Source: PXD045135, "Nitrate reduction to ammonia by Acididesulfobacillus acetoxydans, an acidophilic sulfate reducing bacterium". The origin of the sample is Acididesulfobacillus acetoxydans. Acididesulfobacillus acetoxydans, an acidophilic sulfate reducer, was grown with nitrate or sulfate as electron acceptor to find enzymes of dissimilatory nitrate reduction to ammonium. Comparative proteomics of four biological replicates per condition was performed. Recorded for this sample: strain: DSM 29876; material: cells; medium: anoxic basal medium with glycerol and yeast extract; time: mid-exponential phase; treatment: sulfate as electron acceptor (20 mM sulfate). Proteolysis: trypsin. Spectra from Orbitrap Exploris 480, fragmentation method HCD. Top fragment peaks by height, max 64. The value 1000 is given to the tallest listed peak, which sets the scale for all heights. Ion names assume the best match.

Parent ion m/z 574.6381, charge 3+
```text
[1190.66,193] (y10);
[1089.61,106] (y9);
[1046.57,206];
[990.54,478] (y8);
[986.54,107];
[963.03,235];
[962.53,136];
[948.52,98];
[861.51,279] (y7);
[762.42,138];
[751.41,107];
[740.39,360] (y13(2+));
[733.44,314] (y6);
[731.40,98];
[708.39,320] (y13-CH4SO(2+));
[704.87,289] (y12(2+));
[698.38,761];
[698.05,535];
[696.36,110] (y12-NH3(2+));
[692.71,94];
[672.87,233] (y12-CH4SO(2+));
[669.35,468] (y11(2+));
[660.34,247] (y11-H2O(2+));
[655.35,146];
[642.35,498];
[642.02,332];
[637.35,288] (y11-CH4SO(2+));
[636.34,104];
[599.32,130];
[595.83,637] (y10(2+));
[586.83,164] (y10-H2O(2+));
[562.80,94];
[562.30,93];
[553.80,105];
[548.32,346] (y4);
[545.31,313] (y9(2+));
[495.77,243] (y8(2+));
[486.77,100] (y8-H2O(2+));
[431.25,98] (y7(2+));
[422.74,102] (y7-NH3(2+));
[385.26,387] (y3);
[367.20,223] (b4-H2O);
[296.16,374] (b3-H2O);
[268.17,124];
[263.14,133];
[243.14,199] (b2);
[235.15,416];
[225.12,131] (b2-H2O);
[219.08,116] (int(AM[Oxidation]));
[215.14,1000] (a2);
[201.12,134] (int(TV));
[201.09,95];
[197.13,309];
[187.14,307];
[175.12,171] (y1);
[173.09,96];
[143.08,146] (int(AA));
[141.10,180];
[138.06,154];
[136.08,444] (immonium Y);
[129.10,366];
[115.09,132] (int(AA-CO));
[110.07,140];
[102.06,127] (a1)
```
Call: ELAAM[Oxidation]TVEQGKYPLR
Probability correct: 0.99
PTMs: oxidation on M5; Elemental formula: C75H124N20O24S; Explained intensity: 59%; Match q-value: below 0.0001; From protein: Acyl-CoA dehydrogenase member 9, mitochondrial (DEACI_1578, A0A8S0VX65); Precursor neutral mass: 1720.892 Da; Order not shown by the fragments: E1-L2, G10-K11, P13-L14